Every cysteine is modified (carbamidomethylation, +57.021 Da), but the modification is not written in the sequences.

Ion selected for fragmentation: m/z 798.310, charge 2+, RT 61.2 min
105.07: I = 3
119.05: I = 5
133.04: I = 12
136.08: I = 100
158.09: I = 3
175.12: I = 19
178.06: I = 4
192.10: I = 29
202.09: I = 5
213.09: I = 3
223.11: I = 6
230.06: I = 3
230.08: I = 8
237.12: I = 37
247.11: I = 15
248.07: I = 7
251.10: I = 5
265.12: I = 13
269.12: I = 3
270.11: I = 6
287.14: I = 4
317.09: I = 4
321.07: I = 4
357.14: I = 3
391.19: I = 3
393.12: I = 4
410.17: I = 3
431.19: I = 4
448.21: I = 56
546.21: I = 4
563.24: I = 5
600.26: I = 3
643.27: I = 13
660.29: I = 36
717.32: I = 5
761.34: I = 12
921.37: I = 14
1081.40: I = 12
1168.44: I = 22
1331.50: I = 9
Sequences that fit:
#1 YTYSCCTPN[Deamidated]GSER | 99%
PTMs: deamidation on N9; Molecular formula: C64H94N18O26S2; Monoisotopic mass: 1594.6028 Da; Bonds covered: 10 of 12; Residues whose order the peaks leave open: Y1-T2, S11-E12
Explained peaks:
| m/z | ion |
|---|---|
| 136.08 | imm. Y |
| 448.21 | y4 |
| 237.12 | a2 |
| 660.29 | y6 |
| 1168.44 | y10 |
| 175.12 | y1 |
| 247.11 | b2-H2O |
| 921.37 | y8 |
| 265.12 | b2 |
| 643.27 | y6-NH3 |
| 761.34 | y7 |
| 133.04 | imm. C(cam) |
| 1081.40 | y9 |
| 1331.50 | y11 |
| 248.07 | SC internal |
| 270.11 | PN[Deamidated]G internal |
| 223.11 | YS-CO internal |
| 563.24 | y5 |
| 251.10 | YS internal |
| 287.14 | y2-NH3 |
| 546.21 | y5-NH3 |
| 431.19 | y4-NH3 |
| 321.07 | CC internal |
| 213.09 | PN[Deamidated] internal |
| 357.14 | PN[Deamidated]GS internal |
| 158.09 | y1-NH3 |
| 230.06 | SC-H2O internal |
| 410.17 | b3-H2O |
| 391.19 | y3 |

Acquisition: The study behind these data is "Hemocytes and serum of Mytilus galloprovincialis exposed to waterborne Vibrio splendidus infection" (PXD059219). Organism(s): Mytilus galloprovincialis. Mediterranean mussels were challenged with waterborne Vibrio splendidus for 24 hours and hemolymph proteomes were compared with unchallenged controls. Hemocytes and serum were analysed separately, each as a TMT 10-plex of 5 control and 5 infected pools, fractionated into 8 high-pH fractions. Sample details: run type: fraction series; material: hemocytes; tmt mix: 5 control and 5 Vibrio splendidus infected pools; fraction: high pH fraction 1. Protease: trypsin. Instrument: LTQ Orbitrap Elite.